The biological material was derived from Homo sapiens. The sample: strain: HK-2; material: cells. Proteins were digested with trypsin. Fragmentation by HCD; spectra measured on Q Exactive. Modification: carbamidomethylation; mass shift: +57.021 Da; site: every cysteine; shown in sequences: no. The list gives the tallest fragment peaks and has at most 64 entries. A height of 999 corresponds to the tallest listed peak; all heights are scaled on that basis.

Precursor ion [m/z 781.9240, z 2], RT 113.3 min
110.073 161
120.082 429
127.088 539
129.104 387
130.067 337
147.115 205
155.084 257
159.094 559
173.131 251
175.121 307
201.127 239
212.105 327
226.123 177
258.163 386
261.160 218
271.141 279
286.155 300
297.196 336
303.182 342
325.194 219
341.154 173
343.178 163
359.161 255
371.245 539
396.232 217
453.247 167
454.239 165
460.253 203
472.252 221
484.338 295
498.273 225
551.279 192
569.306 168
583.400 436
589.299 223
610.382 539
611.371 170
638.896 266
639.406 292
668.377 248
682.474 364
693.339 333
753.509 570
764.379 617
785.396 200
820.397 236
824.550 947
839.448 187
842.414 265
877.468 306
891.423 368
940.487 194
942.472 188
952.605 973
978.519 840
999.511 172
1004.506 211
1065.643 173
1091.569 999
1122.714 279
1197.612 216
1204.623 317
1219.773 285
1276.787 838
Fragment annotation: 175.121 -> y1 +R, 303.182 -> y2 +Q, 693.339 -> y5 +FQD, 764.379 -> y6 +A, 877.468 -> y7 +L, 978.519 -> y8 +T, 359.161 -> b4, 472.252 -> b5 +L, 286.155 -> y2-NH3, 341.154 -> b4-H2O, 454.239 -> b5-H2O, 668.377 -> b7-H2O, 129.104 -> a2, 120.082 -> immonium F
Shortlist:
* GVDSLITLAFQDQR | firm
Formula: C68H111N19O23
Calculated monoisotopic mass: 1561.8100 Da
Mass error: +15.0 ppm
Share of listed intensity explained: 23%
Bond coverage: 8 of 13
Species: Homo sapiens
Neutral mass: 1561.833 Da
Specificity: one end was not made by the enzyme
Residues the ladder does not order: G1-S4, F10-D12